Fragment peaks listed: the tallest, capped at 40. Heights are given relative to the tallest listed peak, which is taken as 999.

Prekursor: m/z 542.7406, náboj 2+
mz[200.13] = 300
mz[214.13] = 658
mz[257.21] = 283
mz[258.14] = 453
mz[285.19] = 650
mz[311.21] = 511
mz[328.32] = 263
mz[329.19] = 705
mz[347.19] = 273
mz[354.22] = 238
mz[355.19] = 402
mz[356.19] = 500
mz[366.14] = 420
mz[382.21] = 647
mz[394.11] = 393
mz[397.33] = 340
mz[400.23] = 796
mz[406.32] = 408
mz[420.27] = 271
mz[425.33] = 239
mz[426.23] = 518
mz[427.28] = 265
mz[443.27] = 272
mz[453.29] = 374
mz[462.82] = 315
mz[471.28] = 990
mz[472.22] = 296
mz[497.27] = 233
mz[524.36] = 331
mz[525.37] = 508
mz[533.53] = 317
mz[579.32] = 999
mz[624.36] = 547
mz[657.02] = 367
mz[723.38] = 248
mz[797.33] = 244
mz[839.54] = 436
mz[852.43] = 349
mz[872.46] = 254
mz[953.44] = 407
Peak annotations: y(2)-H2O = 214.13 | prec-H2O++ = 533.53 | y(6) = 723.38 | y(7) = 852.43 | y(8) = 953.44
Matches: {"MTETDQFGR": "90%"}
Intensity explained: 12%; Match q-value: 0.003; Neutral mass: 1083.467 Da; Order taken from the database: T4-R9

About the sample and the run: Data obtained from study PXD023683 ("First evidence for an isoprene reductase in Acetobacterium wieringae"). Conditions of this sample: organism: enrichment culture (Acetobacterium wieringae and Comamonas sp.); material: cells; medium: H2/bicarbonate minimal medium; treatment: no isoprene; time: 10 days. The protease here was trypsin. Note that the data were acquired on Orbitrap Fusion Lumos with HCD fragmentation. Fragment masses are of low resolution, good to about 0.5 m/z.